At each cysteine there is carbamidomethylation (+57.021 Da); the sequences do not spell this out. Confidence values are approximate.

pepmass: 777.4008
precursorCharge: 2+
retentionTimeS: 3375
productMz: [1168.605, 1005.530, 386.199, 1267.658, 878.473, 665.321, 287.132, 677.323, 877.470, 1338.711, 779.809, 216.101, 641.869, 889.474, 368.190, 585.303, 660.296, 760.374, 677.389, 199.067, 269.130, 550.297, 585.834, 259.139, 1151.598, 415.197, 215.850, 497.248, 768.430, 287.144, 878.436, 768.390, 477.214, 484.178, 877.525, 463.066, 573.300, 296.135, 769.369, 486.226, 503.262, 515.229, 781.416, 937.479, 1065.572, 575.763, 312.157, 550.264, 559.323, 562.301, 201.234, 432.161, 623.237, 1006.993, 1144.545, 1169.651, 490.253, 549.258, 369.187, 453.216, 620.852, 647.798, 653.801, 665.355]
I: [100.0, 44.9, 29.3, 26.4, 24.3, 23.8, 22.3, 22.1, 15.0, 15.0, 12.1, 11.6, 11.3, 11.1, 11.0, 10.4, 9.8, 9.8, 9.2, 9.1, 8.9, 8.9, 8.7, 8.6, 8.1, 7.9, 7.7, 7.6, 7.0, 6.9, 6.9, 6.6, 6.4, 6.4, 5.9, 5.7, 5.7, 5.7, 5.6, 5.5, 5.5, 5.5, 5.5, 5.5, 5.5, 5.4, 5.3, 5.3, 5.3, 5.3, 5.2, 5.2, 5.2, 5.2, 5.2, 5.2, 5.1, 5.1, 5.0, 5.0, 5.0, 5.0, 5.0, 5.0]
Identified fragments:
- y4, 550.297
- y5 +D, 665.321
- y7 +VL, 877.470
- y8 +Q, 1005.530
- y8^2, 503.262
- y9 +Y, 1168.605
- y10 +V, 1267.658
- y11 +A, 1338.711
- b2 +NT, 216.101
- b3 +A, 287.132
- b4 +V, 386.199
- b5 +Y, 549.258
- b6 +Q, 677.323
- b8 +VL, 889.474
- b2-NH3, 199.067
- b4-H2O, 368.190
- b6-NH3, 660.296
- a3, 259.139
- p-H2O^2, 768.390
Ranking:
1) NTAVYQVLDFLDR: 0.99
Theoretical neutral mass: 1552.7886 Da; Error: -1.0 ppm; Explained intensity: 56%; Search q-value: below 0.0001

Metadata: The material is from Caulobacter vibrioides NA1000. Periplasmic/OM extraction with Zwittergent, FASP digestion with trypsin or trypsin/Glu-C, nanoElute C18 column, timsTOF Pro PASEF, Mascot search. Sample conditions: strain: NA1000; medium: PYE. The proteins underwent trypsin digestion. Recorded on timsTOF Pro.